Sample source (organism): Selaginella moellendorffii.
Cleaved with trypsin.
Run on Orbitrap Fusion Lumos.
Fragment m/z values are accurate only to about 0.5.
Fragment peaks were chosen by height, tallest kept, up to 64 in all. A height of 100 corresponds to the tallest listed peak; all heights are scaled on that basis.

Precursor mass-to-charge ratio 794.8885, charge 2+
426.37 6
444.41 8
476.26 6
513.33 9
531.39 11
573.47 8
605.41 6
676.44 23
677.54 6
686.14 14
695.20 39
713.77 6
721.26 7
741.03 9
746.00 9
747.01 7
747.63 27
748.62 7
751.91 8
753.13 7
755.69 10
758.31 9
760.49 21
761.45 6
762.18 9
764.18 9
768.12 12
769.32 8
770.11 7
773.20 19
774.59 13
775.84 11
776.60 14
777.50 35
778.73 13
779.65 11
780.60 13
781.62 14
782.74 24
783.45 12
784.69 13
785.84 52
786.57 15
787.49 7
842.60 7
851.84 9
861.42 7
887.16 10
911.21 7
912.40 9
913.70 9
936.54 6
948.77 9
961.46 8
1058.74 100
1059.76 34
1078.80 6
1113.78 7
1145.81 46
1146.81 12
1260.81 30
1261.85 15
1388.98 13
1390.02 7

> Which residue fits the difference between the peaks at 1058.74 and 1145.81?
Difference 87.07, in line with serine (S) (residue mass 87.03).

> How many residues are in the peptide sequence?
Peptide length = 16 residues.

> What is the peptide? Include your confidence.
SLGADSPDVAAEELSK - confident, 99%

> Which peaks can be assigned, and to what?
b5-H2O	426.37
b5	444.41
y4	476.26
b6-H2O	513.33
b6	531.39
y11(2+)	573.47
y5	605.41
y6	676.44
y6 M+1	677.54
y14(2+)	695.20
y7	747.63
y7 M+1	748.62
parent-H2O(2+)	785.84
b9	842.60
b10	913.70
y9	961.46
y10	1058.74
y10 M+1	1059.76
b12	1113.78
y11	1145.81
y11 M+1	1146.81
y12	1260.81
y12 M+1	1261.85
y14	1388.98
y14 M+1	1390.02

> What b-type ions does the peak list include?
b5, b6, b9, b10 and b12.

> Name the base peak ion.
mz=1058.74; ion=y10; description=the last 10 residues (PDVAAEELSK), charge 1+

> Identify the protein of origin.
Citrate transporter-like domain-containing protein (SELMODRAFT_85952, D8R676), residues 46 to 61 (other genes whose proteins hold it: 1).